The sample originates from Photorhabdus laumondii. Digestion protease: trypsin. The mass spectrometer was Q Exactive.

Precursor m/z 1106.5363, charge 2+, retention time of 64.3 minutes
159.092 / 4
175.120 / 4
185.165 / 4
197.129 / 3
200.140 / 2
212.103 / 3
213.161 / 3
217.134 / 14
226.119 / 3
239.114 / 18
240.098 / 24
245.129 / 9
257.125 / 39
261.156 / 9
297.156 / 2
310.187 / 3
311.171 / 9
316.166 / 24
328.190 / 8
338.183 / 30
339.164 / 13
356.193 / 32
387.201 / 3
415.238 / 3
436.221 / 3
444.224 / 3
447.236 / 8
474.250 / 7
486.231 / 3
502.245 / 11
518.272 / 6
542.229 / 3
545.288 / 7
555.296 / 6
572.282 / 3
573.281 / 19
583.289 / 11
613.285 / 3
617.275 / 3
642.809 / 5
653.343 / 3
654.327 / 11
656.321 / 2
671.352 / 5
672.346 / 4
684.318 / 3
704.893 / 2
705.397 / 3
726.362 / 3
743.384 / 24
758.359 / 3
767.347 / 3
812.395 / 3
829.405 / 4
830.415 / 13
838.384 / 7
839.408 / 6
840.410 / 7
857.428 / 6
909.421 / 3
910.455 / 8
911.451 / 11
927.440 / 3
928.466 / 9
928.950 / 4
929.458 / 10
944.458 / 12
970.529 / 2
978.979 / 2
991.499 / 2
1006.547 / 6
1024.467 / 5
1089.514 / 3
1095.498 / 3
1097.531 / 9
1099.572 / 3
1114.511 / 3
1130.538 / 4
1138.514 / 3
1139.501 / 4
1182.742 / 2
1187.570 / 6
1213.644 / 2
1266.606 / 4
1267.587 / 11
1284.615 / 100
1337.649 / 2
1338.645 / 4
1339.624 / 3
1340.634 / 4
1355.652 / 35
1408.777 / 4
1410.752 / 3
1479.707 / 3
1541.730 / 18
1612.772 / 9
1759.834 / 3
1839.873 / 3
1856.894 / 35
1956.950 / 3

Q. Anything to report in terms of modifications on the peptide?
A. Negative.

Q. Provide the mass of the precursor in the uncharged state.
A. The expression (m/z − 1.00728) × 2 evaluates to 2211.058 Da.

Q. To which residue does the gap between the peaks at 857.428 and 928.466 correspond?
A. Measured gap 71.038 versus residue mass 71.037: a match to alanine (A).

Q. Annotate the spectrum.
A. 261.156 [y2 +NK], 447.236 [y3 +W], 518.272 [y4 +A], 743.384 [y6 +PQ], 830.415 [y7 +S], 944.458 [y8 +N], 1130.538 [y9 +W], 1187.570 [y10 +G], 1284.615 [y11 +P], 642.809 [y11 2+], 1355.652 [y12 +A], 1541.730 [y13 +W], 1612.772 [y14 +A], 1759.834 [y15 +F], 1856.894 [y16 +P], 928.950 [y16 2+], 257.125 [b2 +QQ], 356.193 [b3 +V], 671.352 [b6 +PFA], 857.428 [b7 +W], 928.466 [b8 +A], 726.362 [y6-NH3], 927.440 [y8-NH3], 1266.606 [y11-H2O], 1267.587 [y11-NH3], 1337.649 [y12-H2O], 1839.873 [y16-NH3], 239.114 [b2-H2O], 240.098 [b2-NH3], 338.183 [b3-H2O], 339.164 [b3-NH3], 436.221 [b4-NH3], 583.289 [b5-NH3], 653.343 [b6-H2O], 654.327 [b6-NH3], 840.410 [b7-NH3], 910.455 [b8-H2O], 1097.531 [precursor-H2O 2+], 197.129 [int. VP], 217.134 [int. PF-CO], 226.119 [int. PQ], 245.129 [int. PF], 297.156 [int. PQA], 316.166 [int. PFA], 415.238 [int. VPFA], 502.245 [int. PFAW], 542.229 [int. PGWNS], 573.281 [int. PFAWA], 159.092 [immonium W], 672.346 [b6 isotope], 929.458 [b8 isotope], 1338.645 [y12-H2O isotope]

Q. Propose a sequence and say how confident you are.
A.
- QQVPFAWAPGWNSPQAWNK, probability 99%

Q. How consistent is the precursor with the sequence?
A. The mass error is -3.1 ppm, as the calculated m/z is 1106.5398.